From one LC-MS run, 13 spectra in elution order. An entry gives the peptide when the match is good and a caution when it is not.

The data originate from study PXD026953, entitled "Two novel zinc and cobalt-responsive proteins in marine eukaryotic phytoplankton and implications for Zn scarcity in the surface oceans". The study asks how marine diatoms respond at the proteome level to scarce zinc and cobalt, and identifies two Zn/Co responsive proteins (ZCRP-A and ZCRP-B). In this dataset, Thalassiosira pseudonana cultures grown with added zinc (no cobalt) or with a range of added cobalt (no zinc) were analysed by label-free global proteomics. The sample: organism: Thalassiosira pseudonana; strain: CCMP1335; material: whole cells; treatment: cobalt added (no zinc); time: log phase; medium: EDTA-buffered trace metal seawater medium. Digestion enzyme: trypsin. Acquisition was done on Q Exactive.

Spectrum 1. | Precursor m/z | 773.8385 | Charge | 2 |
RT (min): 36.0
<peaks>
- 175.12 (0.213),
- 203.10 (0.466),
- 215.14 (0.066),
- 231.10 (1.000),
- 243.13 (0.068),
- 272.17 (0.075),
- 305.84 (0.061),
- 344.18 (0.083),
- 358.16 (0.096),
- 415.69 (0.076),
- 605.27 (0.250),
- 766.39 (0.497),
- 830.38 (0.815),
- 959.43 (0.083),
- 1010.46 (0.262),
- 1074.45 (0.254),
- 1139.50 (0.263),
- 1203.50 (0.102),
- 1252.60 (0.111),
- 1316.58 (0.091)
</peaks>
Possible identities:
  TEIEDEPQGPM[Oxidation]ER: very high
Modifications: oxidation on M11 | Precursor error: +0.5 ppm | Source protein: Uncharacterized protein (THAPSDRAFT_2705, B8BV44) | Protein positions: 341-353
Ion assignments: 231.10 b2 | 830.38 y7 | 766.39 y7-CH4SO | 203.10 a2 | 1139.50 y10-CH4SO | 1010.46 y9-CH4SO | 1074.45 y9 | 605.27 y5 | 175.12 y1 | 1203.50 y10 | 358.16 y6-H2O++ | 1316.58 y11 | 344.18 b3 | 959.43 y8 | 415.69 y7++ | 243.13 int. EI | 215.14 int. EI-CO

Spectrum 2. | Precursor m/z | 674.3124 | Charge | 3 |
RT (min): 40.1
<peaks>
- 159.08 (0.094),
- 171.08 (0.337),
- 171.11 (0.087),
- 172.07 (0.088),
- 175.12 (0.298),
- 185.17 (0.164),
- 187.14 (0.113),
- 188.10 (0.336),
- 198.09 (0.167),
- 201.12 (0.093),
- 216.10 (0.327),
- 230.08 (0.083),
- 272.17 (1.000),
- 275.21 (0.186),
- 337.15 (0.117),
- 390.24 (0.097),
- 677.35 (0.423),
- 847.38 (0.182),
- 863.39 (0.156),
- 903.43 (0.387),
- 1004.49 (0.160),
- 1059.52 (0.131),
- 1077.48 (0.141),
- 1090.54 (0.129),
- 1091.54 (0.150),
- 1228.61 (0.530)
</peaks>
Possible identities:
  NTLDDDEKADNISAEDKK: high
Modifications: none | Precursor error: -3.9 ppm | Source protein: Heat shock protein/chaperone (hsp70_4, B8BWB9) | Protein positions: 564-581
Ion assignments: 677.35 y6 | 903.43 y16++ | 188.10 a2 | 216.10 b2 | 275.21 y2 | 198.09 b2-H2O | 1091.54 y10 isotope | 1090.54 y10 | 390.24 y3

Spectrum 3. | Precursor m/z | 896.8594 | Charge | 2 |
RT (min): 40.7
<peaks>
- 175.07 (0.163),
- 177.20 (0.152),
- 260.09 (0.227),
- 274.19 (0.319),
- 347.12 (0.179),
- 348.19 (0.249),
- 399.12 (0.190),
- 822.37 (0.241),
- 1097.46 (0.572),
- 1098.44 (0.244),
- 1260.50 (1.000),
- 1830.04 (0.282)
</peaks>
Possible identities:
  SSGDSVYC[Carbamidomethyl]DC[Carbamidomethyl]NSLNSK: high
Modifications: carbamidomethylation on C8 and carbamidomethylation on C10 | Precursor error: +0.1 ppm | Source protein: EGF-like domain-containing protein (THAPS_11019, B5YM62) | Protein positions: 113-128
Ion assignments: 1260.50 y10 | 1097.46 y9 | 348.19 y3 | 822.37 y7 | 260.09 int. SGD | 347.12 b4 | 175.07 b2

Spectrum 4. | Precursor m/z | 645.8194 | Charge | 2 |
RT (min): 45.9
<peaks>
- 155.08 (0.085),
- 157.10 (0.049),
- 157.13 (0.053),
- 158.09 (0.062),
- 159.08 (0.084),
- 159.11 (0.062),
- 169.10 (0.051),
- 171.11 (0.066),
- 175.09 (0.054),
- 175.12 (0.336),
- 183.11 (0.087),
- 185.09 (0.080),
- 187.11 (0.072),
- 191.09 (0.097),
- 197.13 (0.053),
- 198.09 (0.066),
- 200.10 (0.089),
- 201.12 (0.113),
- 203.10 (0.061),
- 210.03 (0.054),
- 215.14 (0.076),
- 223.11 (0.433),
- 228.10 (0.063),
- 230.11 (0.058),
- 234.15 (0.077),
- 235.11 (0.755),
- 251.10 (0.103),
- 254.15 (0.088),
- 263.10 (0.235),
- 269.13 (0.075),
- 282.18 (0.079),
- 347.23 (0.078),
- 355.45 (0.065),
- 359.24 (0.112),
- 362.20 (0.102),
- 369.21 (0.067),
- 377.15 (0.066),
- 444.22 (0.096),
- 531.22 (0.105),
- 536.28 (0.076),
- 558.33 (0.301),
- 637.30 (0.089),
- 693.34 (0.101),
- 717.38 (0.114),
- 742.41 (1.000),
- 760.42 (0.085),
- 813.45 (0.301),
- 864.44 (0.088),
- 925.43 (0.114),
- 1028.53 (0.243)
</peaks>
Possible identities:
  DFGGTAPSPVSGAK: high
Modifications: none | Precursor error: -0.7 ppm | Source protein: Uncharacterized protein (THAPSDRAFT_11731, B8CFE1) | Protein positions: 80-93
Ion assignments: 742.41 y8 | 235.11 a2 | 813.45 y9 | 558.33 y6 | 1028.53 y12 | 263.10 b2 | 201.12 y2-NH3 | 531.22 b6-H2O | 362.20 y4 | 637.30 p-NH3++ | 159.08 int. GT | 185.09 int. PS | 187.11 int. VS | 377.15 b4 | 159.11 int. VS-CO | 230.11 int. GTA | 197.13 int. PV | 169.10 int. AP | 157.10 int. PS-CO

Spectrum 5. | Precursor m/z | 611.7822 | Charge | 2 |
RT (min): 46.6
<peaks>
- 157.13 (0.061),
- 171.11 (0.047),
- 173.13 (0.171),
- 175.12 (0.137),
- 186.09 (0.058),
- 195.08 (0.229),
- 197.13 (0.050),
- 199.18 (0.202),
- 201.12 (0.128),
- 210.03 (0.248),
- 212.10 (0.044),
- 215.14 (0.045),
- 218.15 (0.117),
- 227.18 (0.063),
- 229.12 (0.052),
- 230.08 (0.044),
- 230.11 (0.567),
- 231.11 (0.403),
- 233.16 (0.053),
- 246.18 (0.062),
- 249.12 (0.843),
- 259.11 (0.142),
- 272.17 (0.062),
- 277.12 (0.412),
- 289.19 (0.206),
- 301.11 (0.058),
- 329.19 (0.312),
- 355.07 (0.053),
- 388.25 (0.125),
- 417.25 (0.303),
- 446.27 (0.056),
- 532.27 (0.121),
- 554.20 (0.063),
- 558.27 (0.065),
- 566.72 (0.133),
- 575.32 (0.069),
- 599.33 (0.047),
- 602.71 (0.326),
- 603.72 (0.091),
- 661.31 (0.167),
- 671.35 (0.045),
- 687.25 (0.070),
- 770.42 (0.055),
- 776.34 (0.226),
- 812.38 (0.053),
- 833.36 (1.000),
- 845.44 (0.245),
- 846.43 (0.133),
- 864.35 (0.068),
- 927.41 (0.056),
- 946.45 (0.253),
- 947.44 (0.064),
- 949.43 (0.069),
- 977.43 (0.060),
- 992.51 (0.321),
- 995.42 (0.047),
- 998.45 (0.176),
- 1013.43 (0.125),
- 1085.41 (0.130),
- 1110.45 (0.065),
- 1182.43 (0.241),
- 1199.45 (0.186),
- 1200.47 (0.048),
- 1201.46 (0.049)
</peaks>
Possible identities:
  EFIGDEDGNVK: very high
Modifications: none | Precursor error: -1.2 ppm | Source protein: Glutamate synthase (gltD, B8C4A8) | Protein positions: 325-335
Ion assignments: 833.36 y8 | 249.12 a2 | 277.12 b2 | 417.25 y4 | 946.45 y9 | 776.34 y7 | 661.31 y6 | 259.11 b2-H2O | 532.27 y5 | 246.18 y2

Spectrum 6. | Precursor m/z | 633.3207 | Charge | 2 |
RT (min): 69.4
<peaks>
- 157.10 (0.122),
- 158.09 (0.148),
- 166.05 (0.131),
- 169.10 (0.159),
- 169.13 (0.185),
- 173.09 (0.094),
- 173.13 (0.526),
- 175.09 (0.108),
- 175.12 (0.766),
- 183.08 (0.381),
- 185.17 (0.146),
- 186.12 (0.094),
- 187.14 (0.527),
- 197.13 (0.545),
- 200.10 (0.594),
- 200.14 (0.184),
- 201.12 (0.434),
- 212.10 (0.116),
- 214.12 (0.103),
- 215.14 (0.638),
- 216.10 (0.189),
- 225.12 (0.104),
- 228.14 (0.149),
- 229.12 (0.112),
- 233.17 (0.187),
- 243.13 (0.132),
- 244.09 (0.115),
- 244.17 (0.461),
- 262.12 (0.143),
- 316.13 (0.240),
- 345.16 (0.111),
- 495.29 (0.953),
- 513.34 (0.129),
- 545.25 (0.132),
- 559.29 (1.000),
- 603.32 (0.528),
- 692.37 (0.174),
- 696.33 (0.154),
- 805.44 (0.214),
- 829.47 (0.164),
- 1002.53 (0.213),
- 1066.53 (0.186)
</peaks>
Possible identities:
  AQGGFFVPAM[Oxidation]PK: high
Modifications: oxidation on M10 | Precursor error: -0.5 ppm | Source protein: RL7, ribosomal protein 7 (RL7, B8BV47) | Protein positions: 68-79
Ion assignments: 559.29 y5 | 495.29 y5-CH4SO | 200.10 b2 | 244.17 y2 | 183.08 b2-NH3 | 316.13 int. PAM[Oxidation] | 805.44 y7 | 1066.53 y10 | 262.12 int. GGF

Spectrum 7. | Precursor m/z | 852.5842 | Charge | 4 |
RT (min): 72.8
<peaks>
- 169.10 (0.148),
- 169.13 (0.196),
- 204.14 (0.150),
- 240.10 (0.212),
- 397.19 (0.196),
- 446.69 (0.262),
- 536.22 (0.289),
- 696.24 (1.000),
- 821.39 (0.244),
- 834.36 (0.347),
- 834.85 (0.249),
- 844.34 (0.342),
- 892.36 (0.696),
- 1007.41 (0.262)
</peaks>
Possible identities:
  IATDMM[Oxidation]EGNC[Carbamidomethyl]QQPPAMC[Carbamidomethyl]TADYNPVC[Carbamidomethyl]GC[Carbamidomethyl]DGK: very low
  IATDM[Oxidation]MEGNC[Carbamidomethyl]QQPPAMC[Carbamidomethyl]TADYNPVC[Carbamidomethyl]GC[Carbamidomethyl]DGK: very low
  IATDMMEGNC[Carbamidomethyl]QQPPAM[Oxidation]C[Carbamidomethyl]TADYNPVC[Carbamidomethyl]GC[Carbamidomethyl]DGK: very low
Same sequence; the site is what is uncertain.
Ion assignments for the leading candidate: 696.24 y6 | 892.36 y8 | 536.22 y5 | 446.69 y8++ | 240.10 y4++ | 397.19 int. PPAM | 204.14 y2 | 169.10 int. PA

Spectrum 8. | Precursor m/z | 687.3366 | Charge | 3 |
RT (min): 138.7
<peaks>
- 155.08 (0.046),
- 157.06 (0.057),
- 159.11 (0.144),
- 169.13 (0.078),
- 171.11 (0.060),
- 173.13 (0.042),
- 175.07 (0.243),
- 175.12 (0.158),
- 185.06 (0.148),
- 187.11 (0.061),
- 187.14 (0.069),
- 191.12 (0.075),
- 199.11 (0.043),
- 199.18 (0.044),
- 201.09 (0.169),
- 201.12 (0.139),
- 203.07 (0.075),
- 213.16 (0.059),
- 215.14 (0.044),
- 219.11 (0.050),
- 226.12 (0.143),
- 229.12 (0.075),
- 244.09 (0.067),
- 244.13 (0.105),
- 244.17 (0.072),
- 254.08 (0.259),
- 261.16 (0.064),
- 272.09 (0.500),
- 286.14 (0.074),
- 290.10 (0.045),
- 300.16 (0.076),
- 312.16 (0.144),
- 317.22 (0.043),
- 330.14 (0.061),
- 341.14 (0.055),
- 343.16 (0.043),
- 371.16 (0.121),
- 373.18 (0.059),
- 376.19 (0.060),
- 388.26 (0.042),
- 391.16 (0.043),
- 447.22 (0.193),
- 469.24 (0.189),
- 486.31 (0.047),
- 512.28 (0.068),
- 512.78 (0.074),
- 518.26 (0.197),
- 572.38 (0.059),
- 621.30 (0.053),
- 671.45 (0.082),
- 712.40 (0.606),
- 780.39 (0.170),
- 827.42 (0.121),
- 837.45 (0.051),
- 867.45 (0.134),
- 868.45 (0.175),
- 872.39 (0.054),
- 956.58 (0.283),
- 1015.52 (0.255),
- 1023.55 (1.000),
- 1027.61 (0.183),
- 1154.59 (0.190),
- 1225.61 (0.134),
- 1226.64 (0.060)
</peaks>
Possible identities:
  DSSVADIFAMPVDPENKPK: very high
Modifications: none | Precursor error: -2.5 ppm | Source protein: Aconitate hydratase B (acnB, B8C3V9) | Protein positions: 360-378
Ion assignments: 1023.55 y9 | 712.40 y6 | 272.09 b3-H2O | 175.07 a2 | 447.22 int. ADIF | 1154.59 y10 | 469.24 int. PENK | 185.06 b2-H2O | 312.16 int. PVD | 159.11 int. SV-CO | 201.12 int. DI-CO | 1225.61 y11 | 827.42 y7 | 371.16 b4-H2O | 300.16 int. ADI | 191.12 int. FA-CO | 229.12 int. DI | 203.07 b2 | 512.78 y9++ isotope | 286.14 int. VAD | 244.17 y2 | 512.28 y9++ | 244.09 int. EN | 261.16 int. IF | 187.11 int. SV | 376.19 int. DIF | 171.11 int. VA | 341.14 int. PEN | 219.11 int. FA | 486.31 y4 | 290.10 b3

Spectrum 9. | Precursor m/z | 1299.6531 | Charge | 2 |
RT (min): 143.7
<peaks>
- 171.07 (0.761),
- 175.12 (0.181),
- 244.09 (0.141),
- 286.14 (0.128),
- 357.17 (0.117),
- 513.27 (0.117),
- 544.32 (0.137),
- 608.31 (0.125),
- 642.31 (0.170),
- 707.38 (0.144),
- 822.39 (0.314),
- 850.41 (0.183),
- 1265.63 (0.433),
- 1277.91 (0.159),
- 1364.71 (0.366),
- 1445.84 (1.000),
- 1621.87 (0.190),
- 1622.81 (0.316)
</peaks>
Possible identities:
  GADLGVEYTAGSIVTTGALDVLNM[Oxidation]SK: high
Modifications: oxidation on M24 | Precursor error: +0.8 ppm | Source protein: Uncharacterized protein (THAPSDRAFT_25918, B8BQH4) | Protein positions: 96-121
Ion assignments: 1265.63 y12 | 1364.71 y13 | 822.39 y7 | 1621.87 y16 | 642.31 b7 | 707.38 y6 | 244.09 b3 | 286.14 int. DLG | 608.31 y5 | 357.17 b4 | 513.27 b6

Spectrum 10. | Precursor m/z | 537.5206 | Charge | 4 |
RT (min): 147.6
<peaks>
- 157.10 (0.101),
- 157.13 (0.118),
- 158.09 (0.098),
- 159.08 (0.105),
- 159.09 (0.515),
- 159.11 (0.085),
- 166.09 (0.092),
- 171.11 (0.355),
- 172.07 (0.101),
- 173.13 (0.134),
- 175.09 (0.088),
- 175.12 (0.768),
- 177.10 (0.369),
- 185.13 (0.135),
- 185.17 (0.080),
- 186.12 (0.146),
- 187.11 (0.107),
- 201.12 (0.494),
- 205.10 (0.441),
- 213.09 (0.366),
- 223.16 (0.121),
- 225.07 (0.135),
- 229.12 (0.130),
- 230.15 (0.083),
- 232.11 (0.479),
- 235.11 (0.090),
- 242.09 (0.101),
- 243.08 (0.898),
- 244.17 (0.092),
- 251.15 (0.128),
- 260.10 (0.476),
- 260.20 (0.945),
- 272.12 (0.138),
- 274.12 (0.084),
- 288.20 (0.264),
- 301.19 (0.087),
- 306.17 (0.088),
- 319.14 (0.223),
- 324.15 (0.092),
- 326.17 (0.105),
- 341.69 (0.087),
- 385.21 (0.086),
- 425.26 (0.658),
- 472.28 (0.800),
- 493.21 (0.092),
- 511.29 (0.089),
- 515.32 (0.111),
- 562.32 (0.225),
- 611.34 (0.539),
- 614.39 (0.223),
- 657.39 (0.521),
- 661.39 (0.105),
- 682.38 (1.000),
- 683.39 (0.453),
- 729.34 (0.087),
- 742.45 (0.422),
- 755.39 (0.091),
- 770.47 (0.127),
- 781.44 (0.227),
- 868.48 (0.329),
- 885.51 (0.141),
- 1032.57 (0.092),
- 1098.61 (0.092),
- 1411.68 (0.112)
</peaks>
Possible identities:
  FGGTSGTKPTEDTSVAWHLR: high
Modifications: none | Precursor error: +4.2 ppm | Source protein: Ascorbate peroxidase (ApxS, B8C590) | Protein positions: 143-162
Ion assignments: 682.38 y5 | 175.12 y1 | 425.26 y3 | 611.34 y4 | 159.09 imm. W | 205.10 b2 | 177.10 a2 | 868.48 y7 | 288.20 y2 | 781.44 y6 | 1411.68 y12 | 158.09 y1-NH3 | 306.17 y4++ | 341.69 y5++

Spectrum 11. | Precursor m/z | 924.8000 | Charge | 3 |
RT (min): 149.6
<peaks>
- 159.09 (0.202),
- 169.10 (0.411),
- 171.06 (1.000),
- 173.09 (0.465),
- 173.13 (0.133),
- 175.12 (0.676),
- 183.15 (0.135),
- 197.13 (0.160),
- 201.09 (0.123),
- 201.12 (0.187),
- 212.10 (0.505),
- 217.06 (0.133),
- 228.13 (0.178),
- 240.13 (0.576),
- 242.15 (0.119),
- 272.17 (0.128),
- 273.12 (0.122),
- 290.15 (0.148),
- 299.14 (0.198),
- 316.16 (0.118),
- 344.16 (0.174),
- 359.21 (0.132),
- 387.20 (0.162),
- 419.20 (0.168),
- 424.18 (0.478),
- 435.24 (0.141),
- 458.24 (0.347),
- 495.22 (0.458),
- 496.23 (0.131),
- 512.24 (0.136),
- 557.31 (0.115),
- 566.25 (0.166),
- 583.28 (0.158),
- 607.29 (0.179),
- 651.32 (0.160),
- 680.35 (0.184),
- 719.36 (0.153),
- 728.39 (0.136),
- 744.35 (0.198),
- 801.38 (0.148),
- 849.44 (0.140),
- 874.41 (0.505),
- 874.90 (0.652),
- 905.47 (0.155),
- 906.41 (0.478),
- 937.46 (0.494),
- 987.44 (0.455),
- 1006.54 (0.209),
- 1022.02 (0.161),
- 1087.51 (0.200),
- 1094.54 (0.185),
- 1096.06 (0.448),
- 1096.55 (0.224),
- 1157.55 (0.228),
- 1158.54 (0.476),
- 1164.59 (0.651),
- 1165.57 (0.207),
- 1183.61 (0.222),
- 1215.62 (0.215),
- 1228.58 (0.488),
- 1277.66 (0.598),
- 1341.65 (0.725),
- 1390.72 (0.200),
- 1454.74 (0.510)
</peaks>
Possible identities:
  ATGNPAAFAVIM[Oxidation]SAIIAAVNEHGDLM[Oxidation]R: very high
Modifications: oxidation on M12 and oxidation on M26 | Precursor error: +1.7 ppm | Source protein: GS catalytic domain-containing protein (GLNN, B8CGK1) | Protein positions: 282-308
Ion assignments: 1341.65 y12 | 175.12 y1 | 1277.66 y12-CH4SO | 240.13 int. PAA | 1454.74 y13 | 212.10 b3-H2O | 1228.58 y11 | 424.18 b5-NH3 | 173.09 b2 | 495.22 b6-NH3 | 987.44 y8 | 458.24 int. PAAFA | 1157.55 y10 | 1183.61 b13-CH4SO | 744.35 y6 | 680.35 y6-CH4SO | 607.29 y5 | 344.16 b4 | 419.20 int. IM[Oxidation]SA | 566.25 b7-NH3 | 387.20 int. PAAF | 1022.02 y19++ | 583.28 b7 | 719.36 y13-NH3++ | 801.38 b9 | 290.15 int. AAF | 435.24 y3 | 512.24 b6 | 273.12 int. TGN | 242.15 int. AAV | 557.31 int. PAAFAV

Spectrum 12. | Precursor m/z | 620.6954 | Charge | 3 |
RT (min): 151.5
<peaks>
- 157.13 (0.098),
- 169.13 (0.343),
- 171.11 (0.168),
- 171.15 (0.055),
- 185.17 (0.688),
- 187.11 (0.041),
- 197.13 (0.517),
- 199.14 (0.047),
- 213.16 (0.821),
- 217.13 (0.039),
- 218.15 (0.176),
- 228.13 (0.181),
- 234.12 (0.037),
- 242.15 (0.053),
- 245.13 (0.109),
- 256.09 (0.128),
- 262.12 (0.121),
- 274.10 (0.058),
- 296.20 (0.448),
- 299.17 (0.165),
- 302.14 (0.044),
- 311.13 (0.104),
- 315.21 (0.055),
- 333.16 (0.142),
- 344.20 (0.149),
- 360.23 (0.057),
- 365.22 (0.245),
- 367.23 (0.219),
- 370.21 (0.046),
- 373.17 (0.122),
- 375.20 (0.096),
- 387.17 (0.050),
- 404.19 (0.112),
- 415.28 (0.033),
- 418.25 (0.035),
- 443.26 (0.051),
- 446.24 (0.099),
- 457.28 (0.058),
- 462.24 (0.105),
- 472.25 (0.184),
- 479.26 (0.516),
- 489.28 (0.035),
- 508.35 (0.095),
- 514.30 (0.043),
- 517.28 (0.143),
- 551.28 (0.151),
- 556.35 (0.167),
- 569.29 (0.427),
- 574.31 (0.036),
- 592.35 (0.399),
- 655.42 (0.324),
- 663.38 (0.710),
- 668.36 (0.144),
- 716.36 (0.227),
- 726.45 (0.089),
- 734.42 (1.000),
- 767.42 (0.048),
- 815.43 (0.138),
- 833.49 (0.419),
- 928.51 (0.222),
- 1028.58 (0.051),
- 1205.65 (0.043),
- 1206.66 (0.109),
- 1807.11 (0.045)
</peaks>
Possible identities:
  VLFPVVASDVVAAINFAK: very high
Modifications: none | Precursor error: +4.7 ppm | Source protein: FAD-binding PCMH-type domain-containing protein (THAPSDRAFT_bd1810, B8LE89) | Protein positions: 148-165
Ion assignments: 734.42 y7 | 213.16 b2 | 663.38 y6 | 185.17 a2 | 197.13 int. PV | 479.26 y4 | 296.20 int. PVV | 569.29 int. PVVASD | 833.49 y8 | 592.35 y5 | 169.13 int. PV-CO | 655.42 b6 | 365.22 y3 | 928.51 b9 | 367.23 int. PVVA | 228.13 int. IN | 218.15 y2 | 171.11 int. VA | 556.35 b5 | 299.17 int. AIN | 344.20 int. FPV | 333.16 int. NFA | 256.09 int. ASD-H2O | 373.17 int. VASD | 262.12 int. NF | 245.13 int. FP | 462.24 y4-NH3 | 446.24 int. AINF | 375.20 int. INF | 726.45 b7 | 274.10 int. ASD | 457.28 b4 | 360.23 b3 | 171.15 int. VV-CO | 242.15 int. VAA | 443.26 int. FPVV | 199.14 int. VV | 370.21 int. AAIN | 302.14 int. SDV | 1205.65 y12 | 217.13 int. FP-CO | 234.12 int. NF-CO

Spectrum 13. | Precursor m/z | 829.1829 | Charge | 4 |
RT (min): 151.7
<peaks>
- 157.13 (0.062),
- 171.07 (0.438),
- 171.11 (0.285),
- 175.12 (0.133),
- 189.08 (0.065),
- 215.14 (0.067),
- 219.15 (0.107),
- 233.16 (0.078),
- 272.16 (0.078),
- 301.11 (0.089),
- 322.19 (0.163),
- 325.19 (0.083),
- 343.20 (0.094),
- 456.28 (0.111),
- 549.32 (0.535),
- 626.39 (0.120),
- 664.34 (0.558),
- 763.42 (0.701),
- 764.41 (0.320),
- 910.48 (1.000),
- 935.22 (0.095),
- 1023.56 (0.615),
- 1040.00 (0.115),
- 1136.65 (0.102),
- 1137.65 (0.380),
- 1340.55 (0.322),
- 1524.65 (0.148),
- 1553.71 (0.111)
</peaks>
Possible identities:
  VALTGLAIAEYFRDEEGQDVLLFVDNIFR: high
Modifications: none | Precursor error: -0.2 ppm
Ion assignments: 910.48 y7 | 763.42 y6 | 1023.56 y8 | 664.34 y5 | 549.32 y4 | 171.11 b2 | 322.19 y2 | 175.12 y1 | 626.39 b7 | 1040.00 b19++ | 1136.65 y9 | 343.20 int. ALTG | 301.11 int. GQD | 272.16 int. LTG | 215.14 int. LT